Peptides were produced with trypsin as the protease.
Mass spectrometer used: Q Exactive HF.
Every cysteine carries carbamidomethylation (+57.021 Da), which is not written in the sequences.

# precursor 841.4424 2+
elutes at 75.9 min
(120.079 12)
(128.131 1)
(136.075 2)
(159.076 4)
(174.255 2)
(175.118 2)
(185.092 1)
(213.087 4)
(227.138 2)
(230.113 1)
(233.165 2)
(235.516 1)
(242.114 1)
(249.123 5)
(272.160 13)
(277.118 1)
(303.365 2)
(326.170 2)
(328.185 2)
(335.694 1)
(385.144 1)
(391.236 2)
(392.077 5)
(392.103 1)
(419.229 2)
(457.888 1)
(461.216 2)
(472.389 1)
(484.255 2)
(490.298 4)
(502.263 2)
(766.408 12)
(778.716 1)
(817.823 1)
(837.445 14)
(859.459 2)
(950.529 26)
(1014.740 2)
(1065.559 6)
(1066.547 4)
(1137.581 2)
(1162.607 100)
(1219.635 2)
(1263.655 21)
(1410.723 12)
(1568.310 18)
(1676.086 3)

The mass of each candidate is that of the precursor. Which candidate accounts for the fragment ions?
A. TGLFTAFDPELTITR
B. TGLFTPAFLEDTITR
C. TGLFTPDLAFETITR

TGLFTPDLAFETITR, candidate C.

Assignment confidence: 99%
Fragment matches: 120.079 [immonium F]; 159.076 [b(2)]; 175.118 [y(1)]; 185.092 [int(PD-CO)]; 213.087 [int(PD)]; 249.123 [int(FT)]; 272.160 [b(3)]; 277.118 [int(FE)]; 326.170 [int(PDL)]; 391.236 [a(4)]; 419.229 [b(4)]; 490.298 [y(4)]; 502.263 [b(5)-H2O]; 766.408 [y(6)]; 837.445 [y(7)]; 950.529 [y(8)]; 1065.559 [y(9)]; 1162.607 [y(10)]; 1263.655 [y(11)]; 1410.723 [y(12)]